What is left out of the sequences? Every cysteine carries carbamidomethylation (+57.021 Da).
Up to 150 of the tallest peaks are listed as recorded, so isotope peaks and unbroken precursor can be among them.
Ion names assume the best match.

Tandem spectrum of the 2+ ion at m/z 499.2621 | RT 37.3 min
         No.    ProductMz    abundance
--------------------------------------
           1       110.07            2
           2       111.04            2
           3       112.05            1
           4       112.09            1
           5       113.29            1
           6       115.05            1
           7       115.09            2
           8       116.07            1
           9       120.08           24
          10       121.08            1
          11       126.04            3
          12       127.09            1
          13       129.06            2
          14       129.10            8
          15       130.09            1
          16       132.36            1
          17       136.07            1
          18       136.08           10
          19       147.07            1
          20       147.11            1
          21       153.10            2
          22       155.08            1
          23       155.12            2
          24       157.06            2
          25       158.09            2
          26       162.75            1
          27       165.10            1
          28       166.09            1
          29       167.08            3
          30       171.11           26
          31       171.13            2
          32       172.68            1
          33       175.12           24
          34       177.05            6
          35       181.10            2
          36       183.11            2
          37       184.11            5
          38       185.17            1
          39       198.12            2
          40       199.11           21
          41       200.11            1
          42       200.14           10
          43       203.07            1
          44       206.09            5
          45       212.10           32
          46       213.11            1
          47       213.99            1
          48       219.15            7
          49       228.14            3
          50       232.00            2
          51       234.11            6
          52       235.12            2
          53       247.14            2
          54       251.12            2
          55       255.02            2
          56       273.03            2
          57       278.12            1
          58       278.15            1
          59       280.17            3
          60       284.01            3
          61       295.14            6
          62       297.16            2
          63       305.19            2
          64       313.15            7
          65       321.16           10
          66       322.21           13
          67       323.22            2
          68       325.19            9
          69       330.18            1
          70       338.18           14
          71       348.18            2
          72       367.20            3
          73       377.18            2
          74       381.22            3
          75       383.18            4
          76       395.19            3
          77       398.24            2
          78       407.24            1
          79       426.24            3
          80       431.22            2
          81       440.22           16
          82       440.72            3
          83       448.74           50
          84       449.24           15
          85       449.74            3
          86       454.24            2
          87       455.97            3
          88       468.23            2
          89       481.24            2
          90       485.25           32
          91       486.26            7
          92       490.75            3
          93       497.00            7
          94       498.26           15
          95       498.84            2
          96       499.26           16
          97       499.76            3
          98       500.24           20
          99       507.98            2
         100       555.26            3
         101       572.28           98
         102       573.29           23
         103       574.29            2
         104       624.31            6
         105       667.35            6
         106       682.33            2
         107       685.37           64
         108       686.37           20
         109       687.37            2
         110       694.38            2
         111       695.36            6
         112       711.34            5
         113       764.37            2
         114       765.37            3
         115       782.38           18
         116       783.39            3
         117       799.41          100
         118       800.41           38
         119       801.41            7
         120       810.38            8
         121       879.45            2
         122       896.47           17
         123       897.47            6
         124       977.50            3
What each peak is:
ion	m/z
y1 +R	175.12
y2 +Y	338.18
y3 +F	485.25
y4 +S	572.28
y5 +L	685.37
y6 +N	799.41
y7 +P	896.47
y7 2+	448.74
b2 +TP	199.11
b3 +N	313.15
b4 +L	426.24
y1-NH3	158.09
y2-NH3	321.16
y3-NH3	468.23
y4-NH3	555.26
y5-H2O	667.35
y6-NH3	782.38
y7-NH3 2+	440.22
b2-H2O	181.10
b3-H2O	295.14
a2	171.11
a4	398.24
precursor-NH3 2+	490.75
precursor 2+	499.26
int PN-CO	184.11
int NL-CO	200.14
int PN	212.10
int NL	228.14
int PNL	325.19
immonium R-NH3	112.09
immonium F	120.08
immonium Y	136.08
immonium F 13C	121.08
b2 13C	200.11
int PN 13C	213.11
y7-NH3 2+ 13C	440.72
y7 2+ 13C	449.24
y7 2+ 13C2	449.74
y3 13C	486.26
y4 13C	573.29
y4 13C2	574.29
y5 13C	686.37
y6-NH3 13C	783.39
y6 13C	800.41
y6 13C2	801.41
y7 13C	897.47
Proposed peptides:
1) TPNLSFYR (0.99)
Modified residues: none
Molecular formula: C46H68N12O13
Monoisotopic mass: 996.5029 Da
Mass error: +6.8 ppm
Backbone bonds with an ion: 7 of 7
Taxon: Homo sapiens
Precursor neutral mass: 996.510 Da
Stretches of unproven order: none

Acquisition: The biological source of the sample is Homo sapiens. The fragments were produced by HCD.